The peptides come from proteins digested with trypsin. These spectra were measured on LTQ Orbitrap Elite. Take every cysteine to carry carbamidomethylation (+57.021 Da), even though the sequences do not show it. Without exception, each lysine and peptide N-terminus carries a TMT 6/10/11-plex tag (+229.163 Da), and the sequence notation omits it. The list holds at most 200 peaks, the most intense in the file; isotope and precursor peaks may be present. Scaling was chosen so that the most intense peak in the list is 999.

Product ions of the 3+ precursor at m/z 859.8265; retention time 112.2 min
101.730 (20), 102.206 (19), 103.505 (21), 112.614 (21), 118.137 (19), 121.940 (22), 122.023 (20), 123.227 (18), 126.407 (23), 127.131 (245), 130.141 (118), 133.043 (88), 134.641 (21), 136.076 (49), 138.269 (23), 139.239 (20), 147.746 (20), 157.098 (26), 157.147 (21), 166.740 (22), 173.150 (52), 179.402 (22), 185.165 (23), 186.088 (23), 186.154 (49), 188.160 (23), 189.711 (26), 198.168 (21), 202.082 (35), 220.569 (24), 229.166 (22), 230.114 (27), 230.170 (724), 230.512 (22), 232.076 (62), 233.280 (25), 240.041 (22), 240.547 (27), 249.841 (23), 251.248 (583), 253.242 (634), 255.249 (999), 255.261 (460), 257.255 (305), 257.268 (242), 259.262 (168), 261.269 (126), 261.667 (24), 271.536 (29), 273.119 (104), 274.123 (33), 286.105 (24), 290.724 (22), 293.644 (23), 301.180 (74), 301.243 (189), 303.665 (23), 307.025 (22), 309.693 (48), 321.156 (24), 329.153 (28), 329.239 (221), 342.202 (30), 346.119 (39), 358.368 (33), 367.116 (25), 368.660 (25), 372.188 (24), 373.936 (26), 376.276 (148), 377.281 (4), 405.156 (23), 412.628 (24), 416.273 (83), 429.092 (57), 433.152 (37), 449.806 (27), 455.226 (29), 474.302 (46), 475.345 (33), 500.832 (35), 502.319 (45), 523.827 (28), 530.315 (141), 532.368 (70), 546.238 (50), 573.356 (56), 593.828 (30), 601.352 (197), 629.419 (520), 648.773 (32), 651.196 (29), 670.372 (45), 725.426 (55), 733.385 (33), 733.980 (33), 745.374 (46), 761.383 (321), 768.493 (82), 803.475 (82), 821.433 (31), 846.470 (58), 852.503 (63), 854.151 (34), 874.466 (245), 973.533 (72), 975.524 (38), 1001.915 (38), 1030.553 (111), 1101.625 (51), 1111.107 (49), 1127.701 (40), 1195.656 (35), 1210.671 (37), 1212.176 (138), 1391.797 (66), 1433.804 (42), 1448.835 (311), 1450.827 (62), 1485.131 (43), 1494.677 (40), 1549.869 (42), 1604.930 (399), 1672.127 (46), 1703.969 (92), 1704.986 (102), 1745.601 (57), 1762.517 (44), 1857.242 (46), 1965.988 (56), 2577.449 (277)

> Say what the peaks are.
y1 +K (376.28), y2 +V (475.35), y3 +G (532.37), y4 +P (629.42), y6++ +LR (449.81), y8 +QT (1127.70), y11 +GYT (1448.84), y13 +GV (1604.93), y14++ +V (852.50), b1 +V (329.24), b2 +S (416.27), b3 +N (530.32), b4 +A (601.35), b5 +C (761.38), b6 +L (874.47), b7 +V (973.53), b8 +G (1030.55), y5-NH3 (768.49), a1 (301.24), a3 (502.32), a4 (573.36), a5 (733.39), a6 (846.47), prec-NH3+++ (854.15), prec (2577.45), internal-SNA (273.12), internal-NAC (346.12), internal-SNAC (433.15), imm. C(cam) (133.04), imm. Y (136.08), whole tag (230.17), reporter (127.13), reporter (130.14), internal-SNA isotope (274.12), y1 isotope (377.28)

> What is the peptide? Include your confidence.
VSNACLVGVGYTQTLRPGVK
Confidence: secure, 99%
Could also be: none in contention

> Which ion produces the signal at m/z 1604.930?
The peak at m/z 1604.930 is assigned to y13, which represents the last 13 residues (GVGYTQTLRPGVK), charge 1+.